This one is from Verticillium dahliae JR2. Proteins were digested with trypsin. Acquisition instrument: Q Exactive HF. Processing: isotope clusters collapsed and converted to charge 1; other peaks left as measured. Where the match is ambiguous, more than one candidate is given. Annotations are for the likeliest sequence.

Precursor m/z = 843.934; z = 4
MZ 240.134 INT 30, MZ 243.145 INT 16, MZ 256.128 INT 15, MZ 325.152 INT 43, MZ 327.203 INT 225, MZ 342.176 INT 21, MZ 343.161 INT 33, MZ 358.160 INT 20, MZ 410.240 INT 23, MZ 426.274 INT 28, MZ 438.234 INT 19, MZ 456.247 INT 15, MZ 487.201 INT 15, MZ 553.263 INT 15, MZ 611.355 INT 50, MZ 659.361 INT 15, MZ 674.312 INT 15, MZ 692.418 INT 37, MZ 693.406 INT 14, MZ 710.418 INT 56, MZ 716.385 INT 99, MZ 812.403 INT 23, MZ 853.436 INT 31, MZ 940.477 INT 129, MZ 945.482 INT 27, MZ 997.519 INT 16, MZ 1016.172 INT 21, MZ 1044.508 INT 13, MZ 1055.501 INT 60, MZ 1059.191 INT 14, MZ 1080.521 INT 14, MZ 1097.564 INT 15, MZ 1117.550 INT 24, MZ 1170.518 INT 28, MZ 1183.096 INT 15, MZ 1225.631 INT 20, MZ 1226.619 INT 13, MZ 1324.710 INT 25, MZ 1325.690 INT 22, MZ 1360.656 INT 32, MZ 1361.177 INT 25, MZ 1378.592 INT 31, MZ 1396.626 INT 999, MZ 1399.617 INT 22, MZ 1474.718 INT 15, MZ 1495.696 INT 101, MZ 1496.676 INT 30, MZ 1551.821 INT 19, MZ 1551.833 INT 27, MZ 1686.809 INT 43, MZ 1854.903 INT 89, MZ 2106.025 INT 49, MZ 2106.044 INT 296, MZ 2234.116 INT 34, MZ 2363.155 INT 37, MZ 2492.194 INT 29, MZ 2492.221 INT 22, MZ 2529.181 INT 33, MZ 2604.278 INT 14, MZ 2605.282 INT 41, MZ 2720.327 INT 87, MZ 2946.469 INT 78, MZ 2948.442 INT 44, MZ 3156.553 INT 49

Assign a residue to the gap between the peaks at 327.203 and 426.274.
Spacing 99.071 -> valine (V), residue mass 99.068.

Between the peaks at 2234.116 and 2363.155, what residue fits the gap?
The residue matching the gap of 129.039 is glutamate (E), residue mass 129.043.

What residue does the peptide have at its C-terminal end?
Arginine [R].

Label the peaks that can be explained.
243.145	internal NK
256.128	internal PGT
327.203	b3+
342.176	internal QVN
343.161	internal NID
358.160	internal DLE
426.274	b4+
456.247	internal NIDL
487.201	internal DLEE
611.355	internal PGTINK
659.361	y6+
716.385	y7+
812.403	y15++
853.436	y8+
940.477	y9+
1016.172	y28+++
1044.508	y20-H2O++
1055.501	y10+
1117.550	y21++
1170.518	y11+
1360.656	y25++
1378.592	y13-H2O+
1396.626	y13+
1495.696	y14+
2106.044	y20+
2234.116	y21+
2363.155	y22+
2492.221	y23+
2605.282	y24+
2720.327	y25+
3156.553	y29-H2O+

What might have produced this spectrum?
VVQVNIDLEEKPGTINKVPEDDSHGGGWLAR (prob. 0.99)

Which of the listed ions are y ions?
y6, y7, y8, y9, y10, y11, y13, y14, y15, y20, y21, y22, y23, y24, y25 and y28.

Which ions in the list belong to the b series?
b3 and b4.

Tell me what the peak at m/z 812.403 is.
The ion y15++ gives the peak at m/z 812.403; it corresponds to the last 15 residues (KVPEDDSHGGGWLAR), charge 2+.

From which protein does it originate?
Glycine cleavage system H protein (BJF96_g6747, A0A444RTN4), residues 116 to 146.